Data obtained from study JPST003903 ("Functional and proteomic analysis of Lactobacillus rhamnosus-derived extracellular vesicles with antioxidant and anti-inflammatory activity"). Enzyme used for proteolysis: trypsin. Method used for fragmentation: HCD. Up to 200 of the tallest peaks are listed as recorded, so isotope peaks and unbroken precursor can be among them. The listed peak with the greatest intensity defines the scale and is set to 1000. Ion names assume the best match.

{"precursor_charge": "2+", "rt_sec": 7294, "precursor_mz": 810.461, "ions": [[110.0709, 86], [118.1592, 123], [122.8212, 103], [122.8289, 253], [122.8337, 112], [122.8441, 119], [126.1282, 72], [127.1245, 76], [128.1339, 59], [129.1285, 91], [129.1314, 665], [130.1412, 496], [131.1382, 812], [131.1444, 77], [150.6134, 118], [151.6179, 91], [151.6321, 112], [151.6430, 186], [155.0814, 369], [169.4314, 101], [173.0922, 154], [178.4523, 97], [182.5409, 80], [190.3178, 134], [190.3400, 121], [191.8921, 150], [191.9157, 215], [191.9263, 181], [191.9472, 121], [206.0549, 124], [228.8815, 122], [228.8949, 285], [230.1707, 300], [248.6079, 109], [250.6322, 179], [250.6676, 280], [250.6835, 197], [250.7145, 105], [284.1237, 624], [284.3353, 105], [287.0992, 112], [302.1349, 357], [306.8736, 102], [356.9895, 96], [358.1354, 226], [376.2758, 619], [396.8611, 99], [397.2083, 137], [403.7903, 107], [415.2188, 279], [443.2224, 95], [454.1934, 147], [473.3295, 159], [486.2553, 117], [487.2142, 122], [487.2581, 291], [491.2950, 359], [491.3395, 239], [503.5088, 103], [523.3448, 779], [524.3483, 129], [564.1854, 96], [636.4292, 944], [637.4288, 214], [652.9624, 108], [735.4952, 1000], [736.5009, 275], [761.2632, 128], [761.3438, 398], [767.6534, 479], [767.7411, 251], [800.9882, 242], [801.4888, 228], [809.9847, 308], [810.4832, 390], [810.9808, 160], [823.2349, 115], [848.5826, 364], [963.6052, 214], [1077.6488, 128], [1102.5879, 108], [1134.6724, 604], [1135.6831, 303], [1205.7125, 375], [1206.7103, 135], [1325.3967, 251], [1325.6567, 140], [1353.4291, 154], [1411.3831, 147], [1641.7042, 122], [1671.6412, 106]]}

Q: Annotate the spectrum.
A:
376.2758 → y1
523.3448 → y2
636.4292 → y3
735.4952 → y4
848.5826 → y5
963.6052 → y6
1077.6488 → y7
1134.6724 → y8
1205.7125 → y9
173.0922 → b2
302.1349 → b3
415.2188 → b4
486.2553 → b5
155.0814 → b2-H2O
284.1237 → b3-H2O
397.2083 → b4-H2O
287.0992 → int(GND)
358.1354 → int(AGND)
230.1707 → whole tag
126.1282 → tag reporter
127.1245 → tag reporter
128.1339 → tag reporter
129.1285 → tag reporter
129.1314 → tag reporter
130.1412 → tag reporter
131.1382 → tag reporter
131.1444 → tag reporter
524.3483 → y2+i
637.4288 → y3+i
736.5009 → y4+i
1135.6831 → y8+i
1206.7103 → y9+i

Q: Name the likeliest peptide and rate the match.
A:
#1 ATELAGNDIVLFK[TMT6plex]: 0.99